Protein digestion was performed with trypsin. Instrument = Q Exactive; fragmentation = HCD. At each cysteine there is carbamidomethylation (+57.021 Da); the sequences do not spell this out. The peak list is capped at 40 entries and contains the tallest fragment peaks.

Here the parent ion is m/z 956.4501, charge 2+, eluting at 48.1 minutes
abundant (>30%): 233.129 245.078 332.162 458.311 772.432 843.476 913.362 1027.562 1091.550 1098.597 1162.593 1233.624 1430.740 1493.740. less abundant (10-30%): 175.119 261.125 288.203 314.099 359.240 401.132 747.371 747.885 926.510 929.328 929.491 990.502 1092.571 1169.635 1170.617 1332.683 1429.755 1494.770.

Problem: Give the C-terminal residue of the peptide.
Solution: Residue: arginine (R).

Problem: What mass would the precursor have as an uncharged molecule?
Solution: Result 1910.886 Da; calc: (m/z − 1.00728) × 2.

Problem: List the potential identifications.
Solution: DESSPYAATM(ox)AAQDVALR
Est. probability: 0.99

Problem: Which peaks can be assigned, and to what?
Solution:
175.119 y1
233.129 int(PY-CO)
245.078 b2
261.125 int(PY)
288.203 y2
314.099 b3-H2O
332.162 int(PYA)
359.240 y3
401.132 b4-H2O
458.311 y4
747.371 y14^2+
772.432 y7
843.476 y8
926.510 y9-CH4SO
990.502 y9
1091.550 y10
1098.597 y11-CH4SO
1162.593 y11
1169.635 y12-CH4SO
1233.624 y12
1332.683 y13-CH4SO
1493.740 y14

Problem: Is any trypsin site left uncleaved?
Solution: None.

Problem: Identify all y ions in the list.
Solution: y1, y2, y3, y4, y7, y8, y9, y10, y11, y12 and y14.

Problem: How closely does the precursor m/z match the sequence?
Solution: The theoretical m/z is 956.4413, which gives an error of +9.2 ppm.

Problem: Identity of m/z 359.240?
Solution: m/z 359.240 is identified as y3, representing the last 3 residues (ALR), charge 1+.